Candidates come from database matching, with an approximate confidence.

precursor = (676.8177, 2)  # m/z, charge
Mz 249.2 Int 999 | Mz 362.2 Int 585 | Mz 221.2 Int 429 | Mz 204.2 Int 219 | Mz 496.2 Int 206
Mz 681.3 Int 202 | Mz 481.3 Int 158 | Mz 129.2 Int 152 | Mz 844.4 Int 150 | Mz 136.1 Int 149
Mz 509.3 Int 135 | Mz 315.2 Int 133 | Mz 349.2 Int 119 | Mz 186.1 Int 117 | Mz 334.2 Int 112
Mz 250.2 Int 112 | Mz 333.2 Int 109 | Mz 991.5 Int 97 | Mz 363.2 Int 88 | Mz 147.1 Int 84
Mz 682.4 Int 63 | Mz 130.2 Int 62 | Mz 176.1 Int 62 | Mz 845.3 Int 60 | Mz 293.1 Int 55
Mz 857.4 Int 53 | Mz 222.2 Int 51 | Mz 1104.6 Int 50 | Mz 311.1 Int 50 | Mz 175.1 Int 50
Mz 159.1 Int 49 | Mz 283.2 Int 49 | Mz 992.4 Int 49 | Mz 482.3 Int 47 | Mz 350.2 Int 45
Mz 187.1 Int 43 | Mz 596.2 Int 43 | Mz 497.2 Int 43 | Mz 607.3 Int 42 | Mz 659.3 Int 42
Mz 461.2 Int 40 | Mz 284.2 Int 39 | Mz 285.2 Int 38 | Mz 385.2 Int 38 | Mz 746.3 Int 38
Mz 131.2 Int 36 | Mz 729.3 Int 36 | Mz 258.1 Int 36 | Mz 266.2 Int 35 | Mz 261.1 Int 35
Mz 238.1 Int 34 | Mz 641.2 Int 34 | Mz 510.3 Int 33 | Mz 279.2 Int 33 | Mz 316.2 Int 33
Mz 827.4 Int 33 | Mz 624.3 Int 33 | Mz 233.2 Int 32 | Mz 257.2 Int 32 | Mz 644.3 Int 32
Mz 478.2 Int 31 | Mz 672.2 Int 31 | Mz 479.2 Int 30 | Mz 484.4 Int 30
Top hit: (-17.03)-QHLFYGQYEGK
Confidence: 0.99
PTMs: ammonia loss on the N-terminus
Monoisotopic mass: 1351.6197 Da
Error: +0.8 ppm
Explained intensity: 75%
Precursor neutral mass: 1351.621 Da
Explained peaks: {"y1 +K": 147.1, "y2 +G": 204.2, "y3 +E": 333.2, "y4 +Y": 496.2, "y5 +Q": 624.3, "y6 +G": 681.3, "y7 +Y": 844.4, "y8 +F": 991.5, "y9 +L": 1104.6, "b2 +(-17.03)-QH": 249.2, "b3 +L": 362.2, "b4 +F": 509.3, "b5 +Y": 672.2, "b6 +G": 729.3, "b7 +Q": 857.4, "y1-H2O": 129.2, "y2-H2O": 186.1, "y3-H2O": 315.2, "y4-H2O": 478.2, "y5-NH3": 607.3, "y7-NH3": 827.4, "a2": 221.2, "a3": 334.2, "a4": 481.3, "a5": 644.3, "Y immonium": 136.1, "b3 isotope": 363.2, "y4 isotope": 497.2, "b4 isotope": 510.3, "y6 isotope": 682.4, "y7 isotope": 845.3}

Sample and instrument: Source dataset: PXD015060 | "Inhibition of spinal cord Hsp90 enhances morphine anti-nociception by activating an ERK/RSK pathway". Sample organism: Mus musculus. Sample conditions: material: spinal cord lysate; extract: SDS-PAGE gel slice, in-gel trypsin digest. Run on Orbitrap Fusion Lumos. Fragments were measured at unit resolution, so match them within 0.5 m/z.